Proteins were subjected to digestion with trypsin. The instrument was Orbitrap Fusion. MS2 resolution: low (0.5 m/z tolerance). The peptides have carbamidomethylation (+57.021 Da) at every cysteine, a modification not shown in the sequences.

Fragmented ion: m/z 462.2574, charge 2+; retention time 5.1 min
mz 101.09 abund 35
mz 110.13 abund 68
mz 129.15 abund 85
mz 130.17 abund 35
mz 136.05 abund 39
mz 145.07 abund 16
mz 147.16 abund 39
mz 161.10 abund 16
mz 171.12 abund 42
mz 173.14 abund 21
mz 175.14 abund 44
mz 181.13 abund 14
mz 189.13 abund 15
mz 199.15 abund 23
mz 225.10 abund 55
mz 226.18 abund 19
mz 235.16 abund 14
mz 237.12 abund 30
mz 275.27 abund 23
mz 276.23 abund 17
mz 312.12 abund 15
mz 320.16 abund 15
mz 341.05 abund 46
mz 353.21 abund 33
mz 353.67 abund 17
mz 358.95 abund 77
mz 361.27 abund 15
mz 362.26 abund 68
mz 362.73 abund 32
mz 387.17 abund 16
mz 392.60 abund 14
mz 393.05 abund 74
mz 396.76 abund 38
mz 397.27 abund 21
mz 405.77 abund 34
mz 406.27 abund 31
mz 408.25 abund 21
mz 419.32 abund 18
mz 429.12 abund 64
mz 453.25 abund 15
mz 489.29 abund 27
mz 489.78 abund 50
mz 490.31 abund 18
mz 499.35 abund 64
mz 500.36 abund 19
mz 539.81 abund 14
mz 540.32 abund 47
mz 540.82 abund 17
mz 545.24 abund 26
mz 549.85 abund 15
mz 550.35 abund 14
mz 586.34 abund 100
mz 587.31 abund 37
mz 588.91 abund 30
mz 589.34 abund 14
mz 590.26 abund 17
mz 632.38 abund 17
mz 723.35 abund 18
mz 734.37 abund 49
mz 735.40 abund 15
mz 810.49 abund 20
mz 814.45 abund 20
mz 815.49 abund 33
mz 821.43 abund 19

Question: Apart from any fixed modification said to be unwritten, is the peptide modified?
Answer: No, nothing to report.

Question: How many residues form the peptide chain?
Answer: Peptide length = 8 residues.

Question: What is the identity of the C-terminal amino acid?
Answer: The residue is arginine (R).

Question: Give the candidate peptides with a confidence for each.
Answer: ISHSPNLR [0.99]

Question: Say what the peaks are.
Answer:
586.34,y5
362.26,y6^2
110.13,imm H
499.35,y4
175.14,y1
587.31,y5+i
405.77,y7^2
173.14,a2
810.49,y7
500.36,y4+i
723.35,y6
453.25,precursor-H2O^2
320.16,b3-H2O

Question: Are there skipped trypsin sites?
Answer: There are none.

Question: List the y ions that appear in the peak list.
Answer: y1, y4, y5, y6 and y7.